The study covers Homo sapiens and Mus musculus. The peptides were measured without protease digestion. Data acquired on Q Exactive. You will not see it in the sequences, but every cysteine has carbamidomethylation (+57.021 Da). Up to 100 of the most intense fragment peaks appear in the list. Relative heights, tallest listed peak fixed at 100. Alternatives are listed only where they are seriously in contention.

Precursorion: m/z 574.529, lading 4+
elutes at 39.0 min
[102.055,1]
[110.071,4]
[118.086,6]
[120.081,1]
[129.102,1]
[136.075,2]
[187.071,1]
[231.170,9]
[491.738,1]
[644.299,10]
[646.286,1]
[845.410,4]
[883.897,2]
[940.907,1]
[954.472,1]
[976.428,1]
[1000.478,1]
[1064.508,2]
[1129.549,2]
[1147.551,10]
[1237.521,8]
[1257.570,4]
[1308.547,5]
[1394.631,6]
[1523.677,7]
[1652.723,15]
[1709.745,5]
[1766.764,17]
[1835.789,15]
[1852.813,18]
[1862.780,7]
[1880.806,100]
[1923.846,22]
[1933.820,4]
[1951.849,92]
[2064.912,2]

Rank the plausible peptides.
DLGRSDAREGAEHEEGGNAILV (prob. 99%)

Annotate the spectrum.
102.055 is imm. E, 110.071 is imm. H, 118.086 is y1, 187.071 is DA internal, 231.170 is y2, 491.738 is b9-H2O 2+, 644.299 is b6, 940.907 is b18 2+, 976.428 is b19 2+, 1000.478 is b9, 1257.570 is b12, 1394.631 is b13, 1523.677 is b14, 1652.723 is b15, 1709.745 is b16, 1766.764 is b17, 1852.813 is a18, 1862.780 is b18-H2O, 1880.806 is b18, 1923.846 is a19, 1933.820 is b19-H2O, 1951.849 is b19, 2064.912 is b20

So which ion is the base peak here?
The ion b18 gives the peak at m/z 1880.806; it corresponds to the first 18 residues (DLGRSDAREGAEHEEGGN), charge 1+.

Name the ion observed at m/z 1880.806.
m/z 1880.806: b18, the first 18 residues (DLGRSDAREGAEHEEGGN), charge 1+.